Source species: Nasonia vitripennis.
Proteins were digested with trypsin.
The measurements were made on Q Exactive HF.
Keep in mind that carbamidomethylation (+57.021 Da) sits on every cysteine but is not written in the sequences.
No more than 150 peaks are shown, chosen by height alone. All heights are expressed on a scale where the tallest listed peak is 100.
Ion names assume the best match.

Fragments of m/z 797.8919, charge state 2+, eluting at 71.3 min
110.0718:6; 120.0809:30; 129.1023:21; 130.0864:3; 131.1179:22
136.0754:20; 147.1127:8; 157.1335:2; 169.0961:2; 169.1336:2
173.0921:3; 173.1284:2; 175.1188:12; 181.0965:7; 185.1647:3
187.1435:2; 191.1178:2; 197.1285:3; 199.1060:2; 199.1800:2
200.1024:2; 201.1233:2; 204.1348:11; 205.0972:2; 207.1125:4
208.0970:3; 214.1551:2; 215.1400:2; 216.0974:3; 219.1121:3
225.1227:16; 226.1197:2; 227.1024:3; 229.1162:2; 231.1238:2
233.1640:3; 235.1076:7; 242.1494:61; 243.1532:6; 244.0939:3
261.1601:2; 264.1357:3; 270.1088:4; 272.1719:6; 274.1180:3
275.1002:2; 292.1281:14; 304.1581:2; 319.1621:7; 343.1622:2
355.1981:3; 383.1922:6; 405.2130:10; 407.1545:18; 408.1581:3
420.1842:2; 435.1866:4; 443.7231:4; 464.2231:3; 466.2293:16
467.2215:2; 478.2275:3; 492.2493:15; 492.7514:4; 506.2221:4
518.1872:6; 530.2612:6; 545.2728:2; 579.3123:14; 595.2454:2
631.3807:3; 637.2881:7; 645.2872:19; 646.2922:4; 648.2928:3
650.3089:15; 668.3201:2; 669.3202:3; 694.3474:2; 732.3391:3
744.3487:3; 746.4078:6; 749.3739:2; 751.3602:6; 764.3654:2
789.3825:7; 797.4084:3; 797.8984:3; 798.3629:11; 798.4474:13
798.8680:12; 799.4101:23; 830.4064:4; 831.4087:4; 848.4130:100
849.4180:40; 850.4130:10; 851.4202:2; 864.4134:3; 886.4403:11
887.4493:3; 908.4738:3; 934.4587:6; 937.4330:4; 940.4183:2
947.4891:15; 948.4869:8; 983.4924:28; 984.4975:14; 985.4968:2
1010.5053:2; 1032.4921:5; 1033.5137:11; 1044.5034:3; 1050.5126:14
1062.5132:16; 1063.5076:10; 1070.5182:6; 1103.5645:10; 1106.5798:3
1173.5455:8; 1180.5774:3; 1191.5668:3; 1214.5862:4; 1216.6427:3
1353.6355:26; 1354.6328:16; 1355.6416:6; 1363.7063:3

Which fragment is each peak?
147.1127 y1 +K | 204.1348 y2 +G | 319.1621 y3 +D | 466.2293 y4 +F | 579.3123 y5 +I | 694.3474 y6 +D | 751.3602 y7 +G | 848.4130 y8 +P | 947.4891 y9 +V | 1062.5132 y10 +D | 1353.6355 y12 +YQ | 242.1494 b2 +IQ | 405.2130 b3 +Y | 648.2928 b5 +QD | 129.1023 y1-H2O | 130.0864 y1-NH3 | 830.4064 y8-H2O | 1044.5034 y10-H2O | 1173.5455 y11-NH3 | 668.3201 y12-H2O++ | 732.3391 y13-H2O++ | 225.1227 b2-NH3 | 214.1551 a2 | 789.3825 precursor-NH3++ | 169.1336 int. VP-CO | 197.1285 int. VP | 201.1233 int. DI-CO | 216.0974 int. QD-CO | 229.1162 int. DI | 233.1640 int. IF-CO | 244.0939 int. QD | 261.1601 int. IF | 264.1357 int. QY-CO | 270.1088 int. PGD | 292.1281 int. QY | 343.1622 int. QDV | 383.1922 int. PGDI | 407.1545 int. YQD | 420.1842 int. QYQ | 506.2221 int. YQDV | 530.2612 int. PGDIF | 645.2872 int. PGDIFD | 120.0809 immonium F | 136.0754 immonium Y | 243.1532 b2 isotope | 408.1581 int. YQD isotope | 646.2922 int. PGDIFD isotope | 831.4087 y8-H2O isotope | 849.4180 y8 isotope | 948.4869 y9 isotope | 1063.5076 y10 isotope | 1354.6328 y12 isotope | 1355.6416 y12 2nd isotope

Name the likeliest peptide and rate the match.
IQYQDVPGDIFDGK
Posterior probability: 99%
Other possibilities: nothing close

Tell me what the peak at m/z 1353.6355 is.
m/z 1353.6355 is assigned as y12, that is, the last 12 residues (YQDVPGDIFDGK), charge 1+.

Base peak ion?
Ion y8 is the peak at m/z 848.4130: the last 8 residues (PGDIFDGK), charge 1+.